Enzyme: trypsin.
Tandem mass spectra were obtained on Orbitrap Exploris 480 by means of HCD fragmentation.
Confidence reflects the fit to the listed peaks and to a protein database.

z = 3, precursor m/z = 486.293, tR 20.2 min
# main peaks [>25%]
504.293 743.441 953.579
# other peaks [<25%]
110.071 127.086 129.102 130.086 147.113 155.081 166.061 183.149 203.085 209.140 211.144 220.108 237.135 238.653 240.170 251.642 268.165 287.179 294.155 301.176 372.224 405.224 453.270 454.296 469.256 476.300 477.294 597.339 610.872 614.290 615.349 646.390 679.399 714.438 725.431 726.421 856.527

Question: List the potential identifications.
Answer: VHGPIPLPTRIEK
Confidence in the match: 99%
Next best: nothing close

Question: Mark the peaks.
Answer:
immonium H 110.07
GP-CO internal 127.09
y1-H2O 129.10
y1-NH3 130.09
y1 147.11
GP internal 155.08
PI-CO internal 183.15
a2 209.14
PI internal 211.14
b2 237.14
GPI internal 268.17
b3 294.16
b6²⁺ 301.18
y6²⁺ 372.22
HGPI internal 405.22
y12³⁺ 453.27
a5 476.30
y8²⁺ 477.29
b5 504.29
PTRIE internal 597.34
y11²⁺ 610.87
y5 646.39
y12²⁺ 679.40
y6-H2O 725.43
y6-NH3 726.42
y6 743.44
y7 856.53
y8 953.58